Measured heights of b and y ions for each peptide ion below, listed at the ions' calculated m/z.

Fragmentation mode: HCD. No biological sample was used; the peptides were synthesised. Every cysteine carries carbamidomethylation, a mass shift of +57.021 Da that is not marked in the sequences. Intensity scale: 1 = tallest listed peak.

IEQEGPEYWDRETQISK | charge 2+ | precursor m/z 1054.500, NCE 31
234.14;1.000 <y2>
804.89;0.820 <y13^2>
371.19;0.560 <b3>
347.23;0.500 <y3>
933.44;0.480 <y15^2>
243.13;0.450 <b2>
997.96;0.400 <y16^2>
1551.74;0.400 <y12>
1162.59;0.340 <y9>
869.41;0.330 <y14^2>
1325.65;0.330 <y10>
1608.77;0.310 <y13>
500.24;0.300 <b4>
776.38;0.280 <y12^2>
881.39;0.280 <b14^2>
147.11;0.270 <y1>
861.48;0.270 <y7>
976.51;0.230 <y8>
557.26;0.210 <b5>

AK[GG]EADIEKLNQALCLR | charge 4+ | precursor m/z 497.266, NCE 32
561.32;1.000 <y4>
448.23;0.780 <y3>
632.35;0.370 <y5>
622.84;0.250 <y10^2>
613.82;0.220 <b10^2>
629.29;0.220 <b5>
175.12;0.200 <y1>
288.20;0.130 <y2>
314.18;0.130 <b2>
443.22;0.110 <b3>
514.26;0.090 <b4>
871.42;0.090 <b7>
874.46;0.090 <y7>
987.54;0.090 <y8>
556.80;0.080 <b9^2>
713.37;0.080 <b12^2>
742.37;0.080 <b6>
679.38;0.060 <y11^2>
677.85;0.050 <b11^2>
281.16;0.040 <y4^2>
494.27;0.040 <y8^2>
558.32;0.040 <y9^2>
736.90;0.040 <y12^2>
315.15;0.030 <b5^2>
500.26;0.030 <b8^2>

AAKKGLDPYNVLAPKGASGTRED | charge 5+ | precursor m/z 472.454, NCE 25
544.77;1.000 <y11^2>
509.25;0.830 <y10^2>
529.79;0.800 <b10^2>
472.76;0.760 <b9^2>
601.31;0.630 <y12^2>
579.32;0.520 <b11^2>
792.35;0.190 <y8>
460.73;0.160 <y9^2>
684.40;0.070 <b7>
577.26;0.060 <y5>
134.04;0.050 <y1>
635.86;0.040 <b12^2>
650.85;0.040 <y13^2>
664.29;0.040 <y6>
920.44;0.040 <y9>
143.08;0.030 <b2>
520.24;0.030 <y4>
339.84;0.020 <y10^3>
342.71;0.020 <b7^2>
391.23;0.020 <b8^2>
419.19;0.020 <y3>
569.38;0.020 <b6>
735.33;0.020 <y7>
1017.50;0.020 <y10>
353.53;0.010 <b10^3>
424.24;0.010 <b12^3>
671.38;0.010 <b13^2>
944.52;0.010 <b9>

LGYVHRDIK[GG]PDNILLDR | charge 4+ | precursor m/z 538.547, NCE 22
516.31;1.000 <y4>
403.23;0.770 <y3>
818.43;0.460 <b13^2>
545.96;0.360 <b13^3>
761.89;0.350 <b12^2>
680.03;0.140 <y16^3>
258.66;0.120 <y4^2>
508.26;0.120 <b12^3>
583.65;0.120 <b14^3>
290.15;0.070 <y2>
661.03;0.060 <y15^3>
704.87;0.060 <b11^2>
629.40;0.050 <y5>
175.12;0.040 <y1>
874.98;0.040 <b14^2>
171.11;0.030 <b2>
315.20;0.030 <y5^2>
470.25;0.030 <b11^3>
598.83;0.030 <b9^2>
606.67;0.030 <y14^3>
478.26;0.020 <y8^2>
573.65;0.020 <y13^3>
599.33;0.020 <y9^2>
621.35;0.020 <b15^3>
743.44;0.020 <y6>
955.52;0.020 <y8>
202.12;0.010 <y3^2>
334.18;0.010 <b3>
421.22;0.010 <b7^2>
1197.66;0.010 <y9>

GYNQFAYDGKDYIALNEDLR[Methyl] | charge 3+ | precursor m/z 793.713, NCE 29
844.45;1.000 <y7>
660.33;0.620 <y5>
302.22;0.500 <y2>
773.42;0.460 <y6>
958.97;0.420 <y16^2>
885.44;0.380 <y15^2>
849.92;0.230 <y14^2>
957.54;0.210 <y8>
221.09;0.160 <b2>
546.29;0.140 <y4>
1080.02;0.130 <y18^2>
1235.63;0.130 <y10>
335.14;0.110 <b3>
710.88;0.110 <y12^2>
417.25;0.100 <y3>
1422.60;0.100 <b12>
768.39;0.090 <y13^2>
1120.60;0.090 <y9>
1023.00;0.080 <y17^2>
189.13;0.070 <y1>
610.26;0.070 <b5>
1259.53;0.070 <b11>
463.19;0.060 <b4>
681.30;0.060 <b6>
387.21;0.030 <y6^2>
711.80;0.030 <b12^2>
1039.46;0.030 <b18^2>
1144.51;0.030 <b10>
1420.74;0.020 <y12>
422.73;0.010 <y7^2>
479.27;0.010 <y8^2>
630.27;0.010 <b11^2>
803.86;0.010 <b14^2>

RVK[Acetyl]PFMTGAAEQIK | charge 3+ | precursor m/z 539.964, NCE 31
670.40;1.000 <b5>
426.28;0.680 <b3>
716.39;0.590 <y7>
817.44;0.530 <y8>
801.44;0.380 <b6>
588.34;0.310 <y5>
659.37;0.220 <y6>
213.64;0.180 <b3^2>
147.11;0.160 <y1>
517.30;0.130 <y4>
262.17;0.090 <b4^2>
335.71;0.090 <b5^2>
451.75;0.090 <b7^2>
948.48;0.090 <y9>
388.26;0.080 <y3>
260.20;0.050 <y2>
409.22;0.050 <y8^2>
959.51;0.050 <b8>
515.78;0.040 <b9^2>
902.49;0.040 <b7>
256.18;0.020 <b2>
401.23;0.020 <b6^2>
480.26;0.020 <b8^2>
523.34;0.020 <b4>
596.81;0.010 <y11^2>
1095.55;0.010 <y10>

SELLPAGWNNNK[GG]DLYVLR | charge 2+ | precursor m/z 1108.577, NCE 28
887.46;1.000 <y14^2>
330.17;0.360 <b3>
1773.90;0.230 <y14>
944.00;0.150 <y15^2>
217.08;0.120 <b2>
1362.71;0.090 <y10>
443.25;0.060 <b4>
1605.81;0.060 <y12>
663.42;0.050 <y5>
387.27;0.040 <y3>
550.33;0.040 <y4>
778.45;0.040 <y6>
803.41;0.040 <y12^2>
1248.67;0.040 <y9>
1548.79;0.040 <y11>
175.12;0.030 <y1>
288.20;0.030 <y2>
1000.54;0.030 <y16^2>
1134.63;0.030 <y8>
838.93;0.020 <y13^2>
854.44;0.020 <b8>
1020.58;0.020 <y7>
1676.85;0.020 <y13>
540.30;0.010 <b5>
774.90;0.010 <y11^2>
968.48;0.010 <b9>

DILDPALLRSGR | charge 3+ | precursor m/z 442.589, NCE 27
435.27;1.000 <y8^2>
549.32;0.660 <y10^2>
492.78;0.190 <y9^2>
229.12;0.110 <b2>